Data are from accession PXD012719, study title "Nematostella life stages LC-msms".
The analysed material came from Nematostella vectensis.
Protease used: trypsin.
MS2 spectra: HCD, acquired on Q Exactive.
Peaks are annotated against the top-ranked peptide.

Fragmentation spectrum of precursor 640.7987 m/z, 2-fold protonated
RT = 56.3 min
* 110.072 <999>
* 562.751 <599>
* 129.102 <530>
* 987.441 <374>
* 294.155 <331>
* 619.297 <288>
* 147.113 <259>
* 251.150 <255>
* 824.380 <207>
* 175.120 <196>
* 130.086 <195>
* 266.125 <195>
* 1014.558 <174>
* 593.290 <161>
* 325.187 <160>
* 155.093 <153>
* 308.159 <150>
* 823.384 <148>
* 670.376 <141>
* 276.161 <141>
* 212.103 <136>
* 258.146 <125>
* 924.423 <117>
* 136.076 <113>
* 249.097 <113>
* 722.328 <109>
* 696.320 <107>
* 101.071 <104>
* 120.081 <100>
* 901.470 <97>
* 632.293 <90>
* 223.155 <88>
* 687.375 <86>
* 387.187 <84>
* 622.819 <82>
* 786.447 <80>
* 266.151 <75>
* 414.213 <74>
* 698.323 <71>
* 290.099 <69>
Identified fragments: 147.11 y1, 696.32 y5, 824.38 y6, 987.44 y7, 562.75 y8^2, 294.16 b2, 130.09 y1-NH3, 258.15 y2-H2O, 387.19 y3-H2O, 129.10 a1, 101.07 Q immonium, 110.07 H immonium, 136.08 Y immonium
Interpretation: (+43.01)-LHYQYQEEK
Probability correct: 0.90
Modifications: carbamylation on the N-terminus
Chemical formula: C57H81N15O19
Calculated mass: 1279.5833 Da
Matched intensity: 53%
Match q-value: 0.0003
Source protein: Proteasome subunit beta (NEMVEDRAFT_v1g173323, A7SQV3)
Position in protein: 269-277
Precursor neutral mass: 1279.583 Da
Order taken from the database: Y5-E8